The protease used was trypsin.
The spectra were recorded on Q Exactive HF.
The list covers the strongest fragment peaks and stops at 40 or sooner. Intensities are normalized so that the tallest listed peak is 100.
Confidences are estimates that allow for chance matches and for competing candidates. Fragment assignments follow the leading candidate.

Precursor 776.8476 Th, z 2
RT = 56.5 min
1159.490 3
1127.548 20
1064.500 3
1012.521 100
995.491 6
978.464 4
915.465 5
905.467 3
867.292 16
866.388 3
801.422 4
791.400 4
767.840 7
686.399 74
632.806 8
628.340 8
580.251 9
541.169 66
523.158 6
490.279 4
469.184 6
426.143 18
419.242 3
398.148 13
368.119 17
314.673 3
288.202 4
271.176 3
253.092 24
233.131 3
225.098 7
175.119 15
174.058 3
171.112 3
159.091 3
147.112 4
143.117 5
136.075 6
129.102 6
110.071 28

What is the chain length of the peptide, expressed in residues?
Length: 13 residues.

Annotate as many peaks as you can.
175.119 y1 +R, 288.202 y2 +L, 419.242 y3 +M, 490.279 y4 +A, 686.399 y6 +PV, 801.422 y7 +D, 915.465 y8 +N, 1012.521 y9 +P, 1127.548 y10 +D, 632.806 y11(2+) +H, 174.058 b1 +(+42.01)-M, 426.143 b3 +DH, 541.169 b4 +D, 867.292 b7 +PND, 271.176 y2-NH3, 995.491 y9-NH3, 523.158 b4-H2O, 368.119 b6-NH3(2+), 398.148 a3, 767.840 prec-H2O(2+), 143.117 int. VA-CO, 171.112 int. VA, 225.098 int. DH-CO, 253.092 int. DH, 110.071 imm. H

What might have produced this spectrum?
1) (+42.01)-MDHDPNDPVAMLR 99%

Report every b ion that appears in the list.
b1, b3, b4 and b7.

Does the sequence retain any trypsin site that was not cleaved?
It has none.

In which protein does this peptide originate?
Myosin heavy chain, striated muscle-like isoform X1 (LOC116299520, A0A6P8IE54, Actinia tenebrosa), residues 1 to 13.

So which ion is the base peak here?
The ion y9 gives the peak at m/z 1012.521; it corresponds to the last 9 residues (PNDPVAMLR), charge 1+.